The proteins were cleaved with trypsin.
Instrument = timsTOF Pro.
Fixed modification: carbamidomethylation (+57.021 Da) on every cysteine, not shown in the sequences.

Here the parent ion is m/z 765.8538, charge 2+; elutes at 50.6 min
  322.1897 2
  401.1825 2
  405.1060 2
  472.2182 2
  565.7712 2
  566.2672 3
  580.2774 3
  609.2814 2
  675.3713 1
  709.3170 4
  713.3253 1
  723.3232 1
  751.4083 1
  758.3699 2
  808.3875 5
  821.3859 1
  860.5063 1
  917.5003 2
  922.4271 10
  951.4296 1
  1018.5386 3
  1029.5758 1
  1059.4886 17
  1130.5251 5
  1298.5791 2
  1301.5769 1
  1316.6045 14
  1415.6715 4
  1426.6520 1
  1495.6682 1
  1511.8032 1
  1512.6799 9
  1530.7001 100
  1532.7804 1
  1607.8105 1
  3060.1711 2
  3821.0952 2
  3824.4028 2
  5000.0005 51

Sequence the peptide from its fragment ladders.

The 2+ precursor ion, m/z 765.8538, has neutral mass 1529.693 Da.

From a start of water plus a proton (19.018), the y ions read from the C-terminal end:
y2 322.1897: +303.1719 = perhaps F + R (order unknown)
y4 580.2774: +258.0877 = possibly E + E
y5 709.3170: +129.0396 = E
y6 808.3875: +99.0705 = V
y7 922.4271: +114.0396 = N
y8 1059.4886: +137.0615 = H
y9 1130.5251: +71.0365 = A
y10 1316.6045: +186.0794 = W
y11 1415.6715: +99.0670 = V
MH+ - last y ion: 115.03 = D

Series: b; read from: N-terminus; start: a proton (1.007):
b(n) 401.1825: +400.1752 = unidentified residues
b(n) 472.2182: +71.0357 = A
b(n) 609.2814: +137.0632 = H
b(n) 723.3232: +114.0418 = N
b(n) 951.4296: +228.1064 = perhaps D + L/I, or E + V, or M + P (order unknown)

From these steps alone: DVWAHNVE{258.0877}{303.1719}.

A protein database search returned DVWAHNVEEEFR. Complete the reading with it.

- EE: calculated 258.085, observed 258.0877
- FR: calculated 303.170, observed 303.1719
Total: 1529.690 Da calculated, 1529.693 Da from the precursor.

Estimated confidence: almost certain, 99%
Fragment matches: {"322.1897": "y2", "580.2774": "y4", "709.3170": "y5", "808.3875": "y6", "922.4271": "y7", "1059.4886": "y8", "1130.5251": "y9", "565.7712": "y9++", "1316.6045": "y10", "1415.6715": "y11", "401.1825": "b3", "472.2182": "b4", "609.2814": "b5", "723.3232": "b6", "951.4296": "b8", "1298.5791": "y10-H2O", "1530.7001": "precursor"}